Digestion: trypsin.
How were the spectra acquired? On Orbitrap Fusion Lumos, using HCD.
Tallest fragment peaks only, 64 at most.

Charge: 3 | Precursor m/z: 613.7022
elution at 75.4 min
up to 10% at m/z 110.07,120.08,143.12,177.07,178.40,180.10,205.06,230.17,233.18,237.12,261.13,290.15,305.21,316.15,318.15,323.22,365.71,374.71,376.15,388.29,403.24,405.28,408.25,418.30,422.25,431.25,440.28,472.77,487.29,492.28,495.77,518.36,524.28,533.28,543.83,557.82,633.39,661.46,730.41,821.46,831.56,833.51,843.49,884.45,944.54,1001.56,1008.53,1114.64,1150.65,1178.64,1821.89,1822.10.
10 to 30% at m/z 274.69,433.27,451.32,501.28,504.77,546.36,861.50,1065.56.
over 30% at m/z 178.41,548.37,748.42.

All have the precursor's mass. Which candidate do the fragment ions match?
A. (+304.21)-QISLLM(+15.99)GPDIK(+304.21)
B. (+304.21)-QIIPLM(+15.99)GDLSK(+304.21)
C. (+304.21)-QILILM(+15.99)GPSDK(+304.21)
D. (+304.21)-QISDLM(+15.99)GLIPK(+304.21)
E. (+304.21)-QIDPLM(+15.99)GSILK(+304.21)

Candidate D. Series b and y, matched ions: 5 for A, 3 for B, 3 for C, 13 for D and 3 for E.

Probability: 99%
Assignments:
- internal-M(+15.99)G-CO, 177.07
- internal-M(+15.99)G, 205.06
- internal-LM(+15.99), 261.13
- y2^2, 274.69
- cleaved tag, 305.21
- internal-ISD, 316.15
- internal-LM(+15.99)G, 318.15
- internal-DLM(+15.99), 376.15
- a1, 405.28
- b1, 433.27
- y1, 451.32
- a2, 518.36
- b2, 546.36
- y2, 548.37
- b3, 633.39
- y3, 661.46
- b4-H2O, 730.41
- b4, 748.42
- y5, 831.56
- a5, 833.51
- b5-H2O, 843.49
- b5, 861.50
- b6-CH4SO, 944.54
- b7-CH4SO, 1001.56
- b6, 1008.53
- b7, 1065.56
- b8-CH4SO, 1114.64
- a8, 1150.65
- b8, 1178.64